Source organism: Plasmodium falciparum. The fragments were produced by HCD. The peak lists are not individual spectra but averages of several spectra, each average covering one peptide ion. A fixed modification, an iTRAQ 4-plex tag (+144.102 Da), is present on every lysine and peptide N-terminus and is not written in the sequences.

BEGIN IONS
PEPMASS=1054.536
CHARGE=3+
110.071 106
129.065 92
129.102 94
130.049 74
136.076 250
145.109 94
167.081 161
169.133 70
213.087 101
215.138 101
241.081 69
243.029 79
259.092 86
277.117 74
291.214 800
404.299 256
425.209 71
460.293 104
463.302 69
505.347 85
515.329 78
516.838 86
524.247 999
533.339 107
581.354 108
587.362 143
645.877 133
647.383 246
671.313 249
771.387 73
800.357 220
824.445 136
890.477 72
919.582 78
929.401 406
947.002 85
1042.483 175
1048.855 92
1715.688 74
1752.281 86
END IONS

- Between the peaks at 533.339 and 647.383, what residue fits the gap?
  The match is asparagine (N): gap 114.044, residue mass 114.043.

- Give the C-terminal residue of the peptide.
  Lysine [K].

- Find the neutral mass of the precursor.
  The value is 3160.586 Da, the product of (m/z − 1.00728) and 3.

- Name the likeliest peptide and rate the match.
  TYDFEEIVEMLNNEEEIKNEIK - 99%

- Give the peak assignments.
  291.214 y(1), 404.299 y(2), 533.339 y(3), 647.383 y(4), 919.582 y(5), 460.293 y(5)^2, 516.838 y(6)^2, 581.354 y(7)^2, 645.877 y(8)^2, 824.445 y(11)^2, 524.247 b(3), 671.313 b(4), 800.357 b(5), 929.401 b(6), 1042.483 b(7), 515.329 y(3)-18, 1048.855 precursor-17^3, 241.081 int. EE-18, 259.092 int. EE, 277.117 int. FE, 136.076 Y immonium, 145.109 tag ion

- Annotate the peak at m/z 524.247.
  The signal at m/z 524.247 is annotated b(3): the first 3 residues (TYD), charge 1+.